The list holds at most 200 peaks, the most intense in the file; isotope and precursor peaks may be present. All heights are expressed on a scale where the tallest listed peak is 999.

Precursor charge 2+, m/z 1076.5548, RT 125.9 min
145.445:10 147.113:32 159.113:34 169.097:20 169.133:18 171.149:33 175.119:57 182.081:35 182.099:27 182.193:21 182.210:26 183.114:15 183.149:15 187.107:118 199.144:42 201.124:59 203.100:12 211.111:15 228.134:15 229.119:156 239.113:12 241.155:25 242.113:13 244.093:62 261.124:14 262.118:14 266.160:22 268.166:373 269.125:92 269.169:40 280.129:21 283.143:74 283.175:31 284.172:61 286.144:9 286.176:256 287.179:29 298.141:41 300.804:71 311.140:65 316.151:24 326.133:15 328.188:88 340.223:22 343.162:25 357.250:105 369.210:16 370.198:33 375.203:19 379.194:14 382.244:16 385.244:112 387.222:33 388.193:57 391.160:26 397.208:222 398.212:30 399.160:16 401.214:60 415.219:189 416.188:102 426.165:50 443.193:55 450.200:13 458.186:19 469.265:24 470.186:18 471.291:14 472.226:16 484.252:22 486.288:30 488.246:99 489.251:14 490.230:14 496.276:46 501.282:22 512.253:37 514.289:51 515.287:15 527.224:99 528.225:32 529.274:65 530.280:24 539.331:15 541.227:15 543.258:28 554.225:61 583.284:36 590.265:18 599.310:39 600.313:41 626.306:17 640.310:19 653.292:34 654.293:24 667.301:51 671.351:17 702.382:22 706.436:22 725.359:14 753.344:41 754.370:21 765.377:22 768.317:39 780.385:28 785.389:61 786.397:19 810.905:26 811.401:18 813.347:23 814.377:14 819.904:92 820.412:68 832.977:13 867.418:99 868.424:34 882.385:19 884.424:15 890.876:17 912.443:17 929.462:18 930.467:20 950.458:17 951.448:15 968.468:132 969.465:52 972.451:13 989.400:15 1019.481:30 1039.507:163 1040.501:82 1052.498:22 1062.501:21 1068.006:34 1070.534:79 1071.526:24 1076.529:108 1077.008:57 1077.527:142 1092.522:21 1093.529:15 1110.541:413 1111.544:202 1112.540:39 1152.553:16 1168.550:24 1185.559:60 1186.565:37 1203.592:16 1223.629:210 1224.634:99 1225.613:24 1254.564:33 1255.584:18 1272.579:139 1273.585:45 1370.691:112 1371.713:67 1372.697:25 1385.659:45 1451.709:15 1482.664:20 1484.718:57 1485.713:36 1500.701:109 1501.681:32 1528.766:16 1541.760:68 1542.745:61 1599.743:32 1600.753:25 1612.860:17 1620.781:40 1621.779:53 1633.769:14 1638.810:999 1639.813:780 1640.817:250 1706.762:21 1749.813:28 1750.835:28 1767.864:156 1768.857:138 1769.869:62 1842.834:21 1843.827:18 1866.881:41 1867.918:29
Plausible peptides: no confident match
Precursor neutral mass: 2151.095 Da

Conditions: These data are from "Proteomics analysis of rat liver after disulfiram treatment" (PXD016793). Organism: Rattus norvegicus. Conditions of this sample: strain: Sprague-Dawley; material: liver; treatment: none (standard diet alone); dose: 0 mg/kg body weight; medium: standard diet; time: 12 weeks. Cleavage enzyme: trypsin. Instrument: Q Exactive (fragmentation by HCD).